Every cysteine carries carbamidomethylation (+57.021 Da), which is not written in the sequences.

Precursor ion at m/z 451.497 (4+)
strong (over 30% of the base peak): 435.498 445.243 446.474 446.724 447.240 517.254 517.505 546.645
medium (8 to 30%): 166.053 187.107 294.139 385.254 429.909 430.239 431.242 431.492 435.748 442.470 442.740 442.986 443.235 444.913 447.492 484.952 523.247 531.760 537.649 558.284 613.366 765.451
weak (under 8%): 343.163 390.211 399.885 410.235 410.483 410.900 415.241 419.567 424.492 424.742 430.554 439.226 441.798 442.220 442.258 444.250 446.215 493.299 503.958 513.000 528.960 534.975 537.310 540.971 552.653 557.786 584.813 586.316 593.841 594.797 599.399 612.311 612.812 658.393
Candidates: {"SNKGLIKPIVQHHGQM[Oxidation]": 0.30, "another sequence or form": 0.70}
Neutral mass: 1801.959 Da
Peak identities:
* 546.645 = b15^3+
* 435.498 = precursor-CH4SO^4+
* 447.240 = precursor-NH3^4+
* 435.748 = precursor-CH4SO^4+ iso1
* 531.760 = y9^2+
* 613.366 = b6
* 523.247 = y9-NH3^2+
* 447.492 = precursor-NH3^4+ iso1
* 166.053 = y1
* 484.952 = b13^3+
* 503.958 = b14^3+
* 658.393 = b12^2+

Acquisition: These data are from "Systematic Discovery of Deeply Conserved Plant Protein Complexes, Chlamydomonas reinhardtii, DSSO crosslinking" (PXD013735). Taxonomy: Chlamydomonas reinhardtii. For digestion, chymotrypsin was used. Instrument: Orbitrap Fusion Lumos; fragmentation: CID.